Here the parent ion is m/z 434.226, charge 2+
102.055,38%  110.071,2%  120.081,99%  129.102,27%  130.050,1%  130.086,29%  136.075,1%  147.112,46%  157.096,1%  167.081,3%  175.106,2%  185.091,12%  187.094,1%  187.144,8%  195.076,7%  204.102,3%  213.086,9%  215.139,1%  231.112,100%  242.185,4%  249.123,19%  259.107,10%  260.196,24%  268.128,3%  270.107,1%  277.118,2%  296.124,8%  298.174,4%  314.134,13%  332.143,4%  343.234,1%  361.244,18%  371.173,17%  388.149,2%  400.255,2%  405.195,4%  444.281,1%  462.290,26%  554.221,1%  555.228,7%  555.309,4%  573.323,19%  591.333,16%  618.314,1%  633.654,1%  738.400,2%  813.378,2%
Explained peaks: 102.055 a1, 120.081 immonium F, 129.102 y1-18, 130.086 y1-17, 147.112 y1, 187.144 int. TL-28, 215.139 int. TL, 242.185 y2-18, 249.123 a2, 259.107 b2-18, 260.196 y2, 277.118 b2, 314.134 int. ETT-18, 332.143 int. ETT, 343.234 y3-18, 361.244 y3, 388.149 b3-18, 444.281 y4-18, 462.290 y4, 573.323 y5-18, 591.333 y5, 738.400 y6
Suggested sequence: EFETTLK
Assignment confidence: 0.99
Modifications: none
Molecular formula: C39H62N8O14
Cleavages seen: 6 of 6
Source protein: BIG2 domain-containing protein (HMPREF9195_00010, A0AA87TFW0)
Position in protein: 680-686

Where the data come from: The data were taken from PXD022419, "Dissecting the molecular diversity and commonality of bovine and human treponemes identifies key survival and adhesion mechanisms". Sample details: material: cell pellet. The proteins were cleaved with trypsin. Instrument | Q Exactive.